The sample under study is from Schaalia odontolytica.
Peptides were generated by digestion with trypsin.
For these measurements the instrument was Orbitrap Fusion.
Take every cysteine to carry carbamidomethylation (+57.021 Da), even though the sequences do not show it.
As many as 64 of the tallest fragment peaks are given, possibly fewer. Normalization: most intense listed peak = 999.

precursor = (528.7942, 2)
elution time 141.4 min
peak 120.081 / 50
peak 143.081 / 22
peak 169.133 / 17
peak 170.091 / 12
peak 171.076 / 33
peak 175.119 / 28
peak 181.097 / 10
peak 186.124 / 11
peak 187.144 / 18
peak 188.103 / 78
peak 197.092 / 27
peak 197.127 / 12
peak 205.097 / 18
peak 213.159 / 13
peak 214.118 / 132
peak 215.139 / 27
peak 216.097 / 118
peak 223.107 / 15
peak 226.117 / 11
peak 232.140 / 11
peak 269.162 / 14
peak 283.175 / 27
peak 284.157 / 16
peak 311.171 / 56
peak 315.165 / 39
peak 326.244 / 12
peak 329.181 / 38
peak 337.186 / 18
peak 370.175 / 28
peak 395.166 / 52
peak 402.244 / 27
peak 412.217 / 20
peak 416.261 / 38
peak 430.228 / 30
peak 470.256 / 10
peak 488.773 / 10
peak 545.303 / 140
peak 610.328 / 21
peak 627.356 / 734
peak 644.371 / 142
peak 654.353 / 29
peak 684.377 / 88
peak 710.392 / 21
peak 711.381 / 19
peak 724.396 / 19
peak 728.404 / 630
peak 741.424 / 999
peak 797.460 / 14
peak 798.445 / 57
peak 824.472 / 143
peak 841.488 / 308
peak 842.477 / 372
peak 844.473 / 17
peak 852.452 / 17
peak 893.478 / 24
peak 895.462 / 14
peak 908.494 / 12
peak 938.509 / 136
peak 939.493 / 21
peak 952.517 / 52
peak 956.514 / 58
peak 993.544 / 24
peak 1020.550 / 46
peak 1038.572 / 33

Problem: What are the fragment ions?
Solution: 175.119 (y1), 232.140 (y2), 402.244 (y4), 627.356 (y6), 728.404 (y7), 841.488 (y8), 216.097 (b2), 329.181 (b3), 430.228 (b4), 610.328 (y6-NH3), 710.392 (y7-H2O), 711.381 (y7-NH3), 311.171 (b3-H2O), 412.217 (b4-H2O), 188.103 (a2), 187.144 (internal-TI-CO), 197.127 (internal-TI-H2O), 215.139 (internal-TI), 226.117 (internal-PQ)

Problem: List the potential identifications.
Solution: NTITPQGLGR (0.99)

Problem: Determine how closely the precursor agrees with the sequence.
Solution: theoretical_mz=528.7935; error=+1.4 ppm.

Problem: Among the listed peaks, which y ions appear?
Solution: y1, y2, y4, y6, y7 and y8.

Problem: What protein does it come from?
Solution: Formate acetyltransferase (pflB_2, A0A6N2T9P5), residues 666 to 675; the same sequence is also encoded elsewhere (other genes: 2).

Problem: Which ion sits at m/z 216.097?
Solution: The peak at m/z 216.097 is b2: the first 2 residues (NT), charge 1+.